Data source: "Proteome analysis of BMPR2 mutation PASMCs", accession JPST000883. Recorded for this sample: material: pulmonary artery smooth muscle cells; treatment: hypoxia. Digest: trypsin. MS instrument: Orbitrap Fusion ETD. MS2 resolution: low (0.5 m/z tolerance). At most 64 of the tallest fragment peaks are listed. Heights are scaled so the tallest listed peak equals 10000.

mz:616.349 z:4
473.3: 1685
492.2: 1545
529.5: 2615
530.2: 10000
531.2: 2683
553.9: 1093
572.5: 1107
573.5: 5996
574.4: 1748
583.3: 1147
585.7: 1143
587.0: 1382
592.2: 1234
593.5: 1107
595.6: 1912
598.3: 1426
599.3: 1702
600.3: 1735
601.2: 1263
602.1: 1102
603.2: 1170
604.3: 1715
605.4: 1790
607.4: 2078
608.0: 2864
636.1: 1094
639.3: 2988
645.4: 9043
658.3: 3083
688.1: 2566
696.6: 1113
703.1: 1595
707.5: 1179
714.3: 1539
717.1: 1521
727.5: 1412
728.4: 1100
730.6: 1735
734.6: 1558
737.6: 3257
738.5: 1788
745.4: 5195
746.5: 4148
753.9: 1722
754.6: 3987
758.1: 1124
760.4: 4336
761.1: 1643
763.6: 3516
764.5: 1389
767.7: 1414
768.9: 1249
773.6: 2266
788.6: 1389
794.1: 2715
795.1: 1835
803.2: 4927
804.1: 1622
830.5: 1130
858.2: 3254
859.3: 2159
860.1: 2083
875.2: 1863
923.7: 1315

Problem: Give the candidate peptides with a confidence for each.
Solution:
1. IAVSKPNGPLADLQSLLQSGAQVR [firm]

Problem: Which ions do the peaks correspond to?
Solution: 530.2 -> y5, 745.4 -> y7, 803.2 -> b16^2, 760.4 -> y22^3, 858.2 -> y8, 531.2 -> y5 iso1, 859.3 -> y8 iso1, 473.3 -> y4, 703.1 -> b14^2, 923.7 -> b18^2

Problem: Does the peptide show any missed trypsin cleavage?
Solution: It has none.

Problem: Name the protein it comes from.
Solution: 5'-3' exonuclease PLD3 (Pld3, O35405), residues 163 to 186.

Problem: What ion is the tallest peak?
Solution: The ion y5 gives the peak at m/z 530.2; it corresponds to the last 5 residues (GAQVR), charge 1+.

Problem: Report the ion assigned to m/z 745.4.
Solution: The identity of the m/z 745.4 peak is y7: the last 7 residues (QSGAQVR), charge 1+.